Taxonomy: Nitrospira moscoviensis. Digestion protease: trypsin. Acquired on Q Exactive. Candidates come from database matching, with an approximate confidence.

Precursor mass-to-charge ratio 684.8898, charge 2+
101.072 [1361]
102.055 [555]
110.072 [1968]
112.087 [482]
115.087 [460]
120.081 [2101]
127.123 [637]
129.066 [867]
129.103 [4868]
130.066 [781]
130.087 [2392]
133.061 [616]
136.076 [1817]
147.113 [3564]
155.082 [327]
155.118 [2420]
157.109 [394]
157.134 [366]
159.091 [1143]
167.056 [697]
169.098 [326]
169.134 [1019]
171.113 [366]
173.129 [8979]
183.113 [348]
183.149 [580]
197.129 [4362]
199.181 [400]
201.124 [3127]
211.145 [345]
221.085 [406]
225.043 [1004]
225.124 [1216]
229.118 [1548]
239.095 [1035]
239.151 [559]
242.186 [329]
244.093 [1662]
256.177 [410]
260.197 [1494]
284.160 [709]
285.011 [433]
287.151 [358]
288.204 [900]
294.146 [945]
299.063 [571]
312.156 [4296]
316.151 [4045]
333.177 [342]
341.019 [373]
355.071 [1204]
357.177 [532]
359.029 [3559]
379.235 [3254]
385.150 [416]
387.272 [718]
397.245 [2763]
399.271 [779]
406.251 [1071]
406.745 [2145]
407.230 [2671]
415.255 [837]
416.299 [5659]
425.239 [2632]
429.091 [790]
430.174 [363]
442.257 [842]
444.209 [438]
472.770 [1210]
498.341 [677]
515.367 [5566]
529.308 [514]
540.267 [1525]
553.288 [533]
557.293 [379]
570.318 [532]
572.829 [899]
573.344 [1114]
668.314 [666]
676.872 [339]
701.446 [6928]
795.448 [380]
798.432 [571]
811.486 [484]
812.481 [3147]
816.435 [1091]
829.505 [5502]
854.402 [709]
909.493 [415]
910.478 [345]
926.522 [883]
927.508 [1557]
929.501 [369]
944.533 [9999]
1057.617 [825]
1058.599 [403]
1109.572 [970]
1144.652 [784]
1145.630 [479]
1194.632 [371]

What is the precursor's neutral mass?
The m/z less the proton mass (1.00728), all multiplied by 2, is 1367.765 Da.

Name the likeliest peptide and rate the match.
[-17.0265]-QISIDQWVRLK
Reliability: confident, 99%

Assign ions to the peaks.
944.533 y7; 173.129 int IS-CO; 701.446 y5; 416.299 y3; 515.367 y4; 829.505 y6; 129.103 y1-H2O; 197.129 a2; 312.156 b3; 316.151 int SID; 147.113 y1; 812.481 y6-NH3; 201.124 int IS; 397.245 a4; 407.230 b4-H2O; 425.239 b4; 130.087 y1-NH3; 406.745 y6-NH3²⁺; 244.093 int DQ; 927.508 y7-NH3; 229.118 int ID; 540.267 b5; 260.197 y2; 101.072 immonium Q; 225.124 b2; 472.770 y7²⁺; 159.091 immonium W; 1109.572 b9; 294.146 b3-H2O; 572.829 y9²⁺; 926.522 y7-H2O; 442.257 int WVR; 415.255 y6²⁺; 1057.617 y8; 1144.652 y9; 399.271 y3-NH3; 284.160 a3; 854.402 b7; 498.341 y4-NH3; 357.177 int IDQ; 570.318 int QWVR; 529.308 y8²⁺; 112.087 immonium R-NH3; 444.209 int SIDQ; 256.177 int VR; 430.174 int DQW; 183.113 int IS-H2O; 242.186 y2-H2O

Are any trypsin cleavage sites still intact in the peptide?
The missed-cleavage count is 1, with no cut after R9.